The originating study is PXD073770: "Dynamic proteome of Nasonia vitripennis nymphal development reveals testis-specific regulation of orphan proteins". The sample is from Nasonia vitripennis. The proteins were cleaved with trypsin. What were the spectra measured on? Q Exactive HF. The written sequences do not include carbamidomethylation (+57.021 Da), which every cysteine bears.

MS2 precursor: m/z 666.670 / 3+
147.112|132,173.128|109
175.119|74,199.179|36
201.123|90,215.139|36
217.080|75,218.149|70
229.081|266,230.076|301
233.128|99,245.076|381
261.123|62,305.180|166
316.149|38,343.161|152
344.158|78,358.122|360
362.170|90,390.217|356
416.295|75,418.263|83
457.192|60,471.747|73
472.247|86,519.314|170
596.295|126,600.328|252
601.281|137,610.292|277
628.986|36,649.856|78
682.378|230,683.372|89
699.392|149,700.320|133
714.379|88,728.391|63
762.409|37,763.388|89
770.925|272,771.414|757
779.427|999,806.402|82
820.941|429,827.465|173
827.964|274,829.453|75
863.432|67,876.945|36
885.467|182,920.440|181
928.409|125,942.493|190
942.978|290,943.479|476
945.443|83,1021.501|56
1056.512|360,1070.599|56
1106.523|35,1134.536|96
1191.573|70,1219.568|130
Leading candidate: [Acetyl]-ADEVSRPMKYPYTLSAK
P(correct): 0.99
Intensity explained: 72% | Bond coverage: 14 of 16 | Observed mass: 1996.988 Da
Annotated peaks:
147.112|132 y1,173.128|109 unassigned
175.119|74 unassigned,199.179|36 unassigned
201.123|90 y2-NH3,215.139|36 internal-TL
217.080|75 internal-DE-CO,218.149|70 y2
229.081|266 b2,230.076|301 unassigned
233.128|99 internal-YP-CO,245.076|381 internal-DE
261.123|62 internal-YP,305.180|166 y3
316.149|38 internal-EVS,343.161|152 unassigned
344.158|78 internal-PYT-H2O,358.122|360 b3
362.170|90 internal-PYT,390.217|356 y7^2+
416.295|75 unassigned,418.263|83 y4
457.192|60 b4,471.747|73 y8^2+
472.247|86 internal-EVSR,519.314|170 y5
596.295|126 unassigned,600.328|252 unassigned
601.281|137 b10-H2O^2+,610.292|277 b10^2+
628.986|36 y16^3+,649.856|78 unassigned
682.378|230 y6,683.372|89 unassigned
699.392|149 unassigned,700.320|133 b6
714.379|88 unassigned,728.391|63 unassigned
762.409|37 y7-NH3,763.388|89 unassigned
770.925|272 unassigned,771.414|757 y13^2+
779.427|999 y7,806.402|82 unassigned
820.941|429 y14^2+,827.465|173 unassigned
827.964|274 unassigned,829.453|75 unassigned
863.432|67 unassigned,876.945|36 y15-NH3^2+
885.467|182 y15^2+,920.440|181 unassigned
928.409|125 b8,942.493|190 y8
942.978|290 y16^2+,943.479|476 y16^2+ isotope
945.443|83 unassigned,1021.501|56 unassigned
1056.512|360 b9,1070.599|56 y9
1106.523|35 unassigned,1134.536|96 unassigned
1191.573|70 a10,1219.568|130 b10